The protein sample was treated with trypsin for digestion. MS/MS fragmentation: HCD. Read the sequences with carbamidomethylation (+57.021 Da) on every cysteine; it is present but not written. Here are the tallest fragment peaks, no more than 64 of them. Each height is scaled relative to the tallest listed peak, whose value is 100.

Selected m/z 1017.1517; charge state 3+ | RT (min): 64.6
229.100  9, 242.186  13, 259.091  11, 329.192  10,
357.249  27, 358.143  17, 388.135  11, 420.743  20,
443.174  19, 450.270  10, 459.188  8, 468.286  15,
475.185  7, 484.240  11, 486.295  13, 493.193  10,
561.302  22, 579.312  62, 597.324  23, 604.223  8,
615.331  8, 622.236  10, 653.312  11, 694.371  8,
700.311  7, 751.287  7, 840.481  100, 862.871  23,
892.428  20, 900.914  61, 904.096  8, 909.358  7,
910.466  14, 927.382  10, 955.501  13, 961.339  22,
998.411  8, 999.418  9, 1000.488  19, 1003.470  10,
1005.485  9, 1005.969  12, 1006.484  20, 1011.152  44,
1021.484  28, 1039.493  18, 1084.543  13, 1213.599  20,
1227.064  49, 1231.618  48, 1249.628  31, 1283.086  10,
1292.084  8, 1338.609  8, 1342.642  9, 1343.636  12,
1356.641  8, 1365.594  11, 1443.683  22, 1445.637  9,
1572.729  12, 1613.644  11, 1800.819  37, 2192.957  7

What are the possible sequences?
EPIKEPSEEPLPMETEEEDPKEEPIK
Confidence: 99%

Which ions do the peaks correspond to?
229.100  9 int(PM), 242.186  13 y2-H2O, 259.091  11 int(EE), 329.192  10 n/a,
357.249  27 y3, 358.143  17 int(PME), 388.135  11 int(EEE), 420.743  20 y7(2+),
443.174  19 int(EPSE), 450.270  10 b4-H2O, 459.188  8 int(PMET), 468.286  15 b4,
475.185  7 n/a, 484.240  11 int(PKEE), 486.295  13 y4, 493.193  10 n/a,
561.302  22 n/a, 579.312  62 b5-H2O, 597.324  23 b5, 604.223  8 n/a,
615.331  8 y5, 622.236  10 n/a, 653.312  11 int(PSEEPL), 694.371  8 b6,
700.311  7 n/a, 751.287  7 n/a, 840.481  100 y7, 862.871  23 n/a,
892.428  20 b8-H2O, 900.914  61 y15(2+), 904.096  8 y23(3+), 909.358  7 n/a,
910.466  14 b8, 927.382  10 n/a, 955.501  13 y8, 961.339  22 n/a,
998.411  8 n/a, 999.418  9 n/a, 1000.488  19 n/a, 1003.470  10 n/a,
1005.485  9 n/a, 1005.969  12 y17(2+), 1006.484  20 n/a, 1011.152  44 precursor-H2O(3+),
1021.484  28 b9-H2O, 1039.493  18 b9, 1084.543  13 y9, 1213.599  20 y10,
1227.064  49 y21(2+), 1231.618  48 b11-H2O, 1249.628  31 b11, 1283.086  10 y22-NH3(2+),
1292.084  8 n/a, 1338.609  8 b23-NH3(2+), 1342.642  9 y11, 1343.636  12 y11 13C,
1356.641  8 n/a, 1365.594  11 n/a, 1443.683  22 y12, 1445.637  9 n/a,
1572.729  12 y13, 1613.644  11 n/a, 1800.819  37 y15, 2192.957  7 b19-NH3